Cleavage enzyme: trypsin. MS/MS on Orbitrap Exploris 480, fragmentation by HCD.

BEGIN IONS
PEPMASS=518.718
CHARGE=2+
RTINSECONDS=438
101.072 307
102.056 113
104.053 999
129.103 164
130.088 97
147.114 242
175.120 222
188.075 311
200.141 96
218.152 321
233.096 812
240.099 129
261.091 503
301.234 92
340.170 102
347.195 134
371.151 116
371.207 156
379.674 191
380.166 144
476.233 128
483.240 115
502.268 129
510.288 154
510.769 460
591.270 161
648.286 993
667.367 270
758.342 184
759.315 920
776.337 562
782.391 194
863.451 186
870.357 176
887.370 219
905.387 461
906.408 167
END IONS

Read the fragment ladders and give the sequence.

The precursor ion (m/z 518.718, charge 2+) has a neutral mass of 1035.421 Da.

Reading from the C-terminal end, the y series starts at water plus a proton (19.018):
y1 147.114: +128.096 = K
y2 218.152: +71.038 = A
y3 347.195: +129.043 = E
y4 476.233: +129.038 = E
y5 591.270: +115.037 = D
y6 648.286: +57.016 = G
y7 776.337: +128.051 = Q
y8 905.387: +129.050 = E
Final y -> MH+: 131.04 = M

Peptide matched to the spectrum: MEQGDEEAK, computed mass 1035.418 Da.

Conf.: almost certain
Ion assignments: imm Q 101.072; imm E 102.056; imm M 104.053; y1-H2O+ 129.103; y1-NH3+ 130.088; y1+ 147.114; y2-H2O+ 200.141; y2+ 218.152; a2+ 233.096; b2+ 261.091; y3+ 347.195; y7-H2O++ 379.674; y7-NH3++ 380.166; y4+ 476.233; y5+ 591.270; y6+ 648.286; y7-H2O+ 758.342; y7-NH3+ 759.315; y7+ 776.337; y8-H2O+ 887.370; y8+ 905.387